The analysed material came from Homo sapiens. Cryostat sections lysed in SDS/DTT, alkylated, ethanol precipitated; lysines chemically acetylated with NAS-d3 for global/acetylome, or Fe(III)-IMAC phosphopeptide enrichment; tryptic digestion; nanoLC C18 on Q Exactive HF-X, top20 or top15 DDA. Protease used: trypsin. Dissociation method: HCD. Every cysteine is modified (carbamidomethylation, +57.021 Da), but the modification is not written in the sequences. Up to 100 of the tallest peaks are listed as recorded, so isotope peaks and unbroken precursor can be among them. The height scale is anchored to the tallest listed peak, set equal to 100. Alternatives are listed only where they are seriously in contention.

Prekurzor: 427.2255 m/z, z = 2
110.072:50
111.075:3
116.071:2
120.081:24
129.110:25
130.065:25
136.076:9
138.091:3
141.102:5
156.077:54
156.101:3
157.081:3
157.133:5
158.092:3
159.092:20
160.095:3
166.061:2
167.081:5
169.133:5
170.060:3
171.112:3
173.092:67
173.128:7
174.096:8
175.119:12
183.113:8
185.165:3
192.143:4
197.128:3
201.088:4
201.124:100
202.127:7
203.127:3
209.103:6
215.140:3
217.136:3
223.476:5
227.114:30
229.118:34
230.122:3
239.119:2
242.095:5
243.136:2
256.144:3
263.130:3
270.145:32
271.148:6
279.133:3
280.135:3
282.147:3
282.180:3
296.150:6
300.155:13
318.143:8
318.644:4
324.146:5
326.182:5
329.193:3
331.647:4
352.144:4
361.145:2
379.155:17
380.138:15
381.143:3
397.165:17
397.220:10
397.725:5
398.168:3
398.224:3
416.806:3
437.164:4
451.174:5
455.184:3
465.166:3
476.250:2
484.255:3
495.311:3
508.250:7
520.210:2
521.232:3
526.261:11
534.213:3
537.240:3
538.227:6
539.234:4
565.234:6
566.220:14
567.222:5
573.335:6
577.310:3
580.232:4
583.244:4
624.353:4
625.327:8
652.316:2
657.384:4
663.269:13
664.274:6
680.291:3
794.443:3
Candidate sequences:
1. DLVEAVAH [99%]
Modifications: none | Chemical formula: C37H60N10O13 | Calculated mass: 852.4341 Da | Precursor mass error: +2.7 ppm | Bond coverage: 6 of 7 | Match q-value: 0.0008 | Protein's organism: Homo sapiens | Termini: one end was not made by the enzyme | Order not shown by the fragments: D1-L2
Peak annotations: 110.072 immonium H, 111.075 immonium H M+1, 156.077 y1, 157.081 y1 M+1, 201.124 a2, 202.127 a2 M+1, 209.103 y2-18, 227.114 y2, 229.118 b2, 230.122 b2 M+1, 282.147 int VEA-18, 300.155 int VEA, 326.182 y3, 397.220 y4, 398.224 y4 M+1, 508.250 y5-18, 526.261 y5, 625.327 y6